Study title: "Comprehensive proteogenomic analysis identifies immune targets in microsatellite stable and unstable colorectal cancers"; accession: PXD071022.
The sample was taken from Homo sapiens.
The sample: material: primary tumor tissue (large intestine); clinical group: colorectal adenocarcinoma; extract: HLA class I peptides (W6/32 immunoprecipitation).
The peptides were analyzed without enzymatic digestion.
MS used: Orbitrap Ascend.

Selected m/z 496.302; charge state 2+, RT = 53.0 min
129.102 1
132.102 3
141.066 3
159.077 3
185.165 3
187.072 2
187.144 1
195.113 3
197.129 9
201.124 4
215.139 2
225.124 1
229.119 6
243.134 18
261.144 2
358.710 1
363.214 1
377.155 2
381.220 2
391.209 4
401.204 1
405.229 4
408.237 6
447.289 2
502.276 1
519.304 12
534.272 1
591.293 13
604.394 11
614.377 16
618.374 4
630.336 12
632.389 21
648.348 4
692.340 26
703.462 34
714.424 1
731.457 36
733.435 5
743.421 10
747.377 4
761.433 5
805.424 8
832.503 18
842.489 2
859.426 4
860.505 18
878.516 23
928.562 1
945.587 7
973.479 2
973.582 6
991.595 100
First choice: RYAKIVEI
Match probability: 0.95
Not ruled out: ARYKLVEL, probability 0.05
More than one sequence is compatible with the scan.
Formula: C46H78N12O12
Calculated mass: 990.5862 Da
Backbone bonds with an ion: 5 of 7
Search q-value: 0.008
Protein: Sodium/potassium-transporting ATPase subunit alpha-1 (ATP1A1, P05023)
Location: 473-480
Organism: Homo sapiens
Ion assignments (top candidate):
y1 132.102
y2 261.144
b3 391.209
b4 519.304
b5 632.389
b6 731.457
b7 860.505
y2-H2O 243.134
b4-NH3 502.276
b5-H2O 614.377
b6-NH3 714.424
b7-H2O 842.489
a3 363.214
a5 604.394
a6 703.462
a7 832.503
prec 991.595
Looks chimeric with: GEITGEVRM (2+), giving b2 187.072, b4 401.204, y3 405.229, y4 534.272, y5 591.293, y6 692.340, y7 805.424